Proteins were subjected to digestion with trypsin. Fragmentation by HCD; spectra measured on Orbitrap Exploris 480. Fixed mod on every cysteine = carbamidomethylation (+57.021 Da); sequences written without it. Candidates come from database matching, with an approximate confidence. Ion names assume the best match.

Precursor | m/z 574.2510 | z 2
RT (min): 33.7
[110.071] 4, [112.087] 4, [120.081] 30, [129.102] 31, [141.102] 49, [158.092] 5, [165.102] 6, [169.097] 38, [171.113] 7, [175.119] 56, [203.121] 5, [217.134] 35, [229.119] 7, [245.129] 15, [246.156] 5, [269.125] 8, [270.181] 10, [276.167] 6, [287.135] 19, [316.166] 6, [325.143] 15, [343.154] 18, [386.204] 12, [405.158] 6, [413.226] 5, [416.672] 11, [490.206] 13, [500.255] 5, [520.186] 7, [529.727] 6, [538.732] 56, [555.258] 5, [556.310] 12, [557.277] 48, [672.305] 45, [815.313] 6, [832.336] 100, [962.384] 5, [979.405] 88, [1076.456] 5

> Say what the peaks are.
175.119	y1
276.167	y2
413.226	y3
500.255	y4
557.277	y5
672.305	y6
832.336	y7
416.672	y7^2+
979.405	y8
490.206	y8^2+
1076.456	y9
538.732	y9^2+
169.097	b2
316.166	b3
158.092	y1-17
815.313	y7-17
962.384	y8-17
529.727	y9-18^2+
141.102	a2
217.134	int PF-28
245.129	int PF
405.158	int PFC
520.186	int PFCD
110.071	immonium H
112.087	immonium R-17
120.081	immonium F

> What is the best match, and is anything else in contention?
APFCDGSHTR
Estimated probability: 99%
Lower-ranked matches: none close

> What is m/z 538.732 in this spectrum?
For m/z 538.732, the assignment is y9^2+: the last 9 residues (PFCDGSHTR), charge 2+.

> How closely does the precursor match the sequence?
Since the calculated m/z is 574.2511, the error works out to -0.2 ppm.

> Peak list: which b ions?
b2 and b3.